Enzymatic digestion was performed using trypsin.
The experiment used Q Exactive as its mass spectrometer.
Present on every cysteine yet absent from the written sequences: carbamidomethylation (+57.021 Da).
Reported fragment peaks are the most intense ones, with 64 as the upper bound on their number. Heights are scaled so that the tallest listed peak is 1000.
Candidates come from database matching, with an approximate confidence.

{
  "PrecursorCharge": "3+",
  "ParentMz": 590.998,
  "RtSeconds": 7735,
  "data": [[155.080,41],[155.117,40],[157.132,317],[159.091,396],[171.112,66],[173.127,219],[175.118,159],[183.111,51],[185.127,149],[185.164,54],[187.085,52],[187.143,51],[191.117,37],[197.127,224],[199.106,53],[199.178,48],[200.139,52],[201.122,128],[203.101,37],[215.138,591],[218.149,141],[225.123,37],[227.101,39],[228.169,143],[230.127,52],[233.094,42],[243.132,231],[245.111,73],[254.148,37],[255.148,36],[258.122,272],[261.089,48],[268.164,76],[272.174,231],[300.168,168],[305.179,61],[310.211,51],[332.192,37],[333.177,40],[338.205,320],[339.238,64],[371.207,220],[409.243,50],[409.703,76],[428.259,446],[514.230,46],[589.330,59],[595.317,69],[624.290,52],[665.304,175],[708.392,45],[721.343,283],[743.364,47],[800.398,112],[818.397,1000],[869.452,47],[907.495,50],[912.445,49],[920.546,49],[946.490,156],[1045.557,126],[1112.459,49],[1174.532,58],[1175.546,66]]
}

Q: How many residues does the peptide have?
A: It has 16 residues.

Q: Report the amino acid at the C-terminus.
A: Lysine, K.

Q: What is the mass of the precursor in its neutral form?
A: Result 1769.972 Da; calc: (m/z − 1.00728) × 3.

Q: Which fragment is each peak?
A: [(218.149, "y2 +AK"), (305.179, "y3 +S"), (624.290, "y6 +GFD"), (721.343, "y7 +P"), (818.397, "y8 +P"), (409.703, "y8^2"), (946.490, "y9 +K"), (1045.557, "y10 +V"), (243.132, "b2 +EL"), (200.139, "y2-H2O"), (201.122, "y2-NH3"), (225.123, "b2-H2O"), (338.205, "b3-H2O"), (409.243, "b4-H2O"), (595.317, "b5-H2O"), (215.138, "a2"), (155.080, "int(PG)"), (157.132, "int(LA-CO)"), (185.127, "int(LA)"), (228.169, "int(VK)"), (230.127, "int(AW-CO)"), (258.122, "int(AW)"), (272.174, "int(WI-CO)"), (300.168, "int(WI)"), (371.207, "int(LAW)"), (159.091, "W immonium")]

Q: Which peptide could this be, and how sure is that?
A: ELLAWIVKPPGFDSAK, 99%

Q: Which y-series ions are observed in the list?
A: y2, y3, y6, y7, y8, y9 and y10.

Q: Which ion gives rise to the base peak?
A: The annotation at m/z 818.397 is y8, which stands for the last 8 residues (PPGFDSAK), charge 1+.

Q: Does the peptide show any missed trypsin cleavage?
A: No missed sites.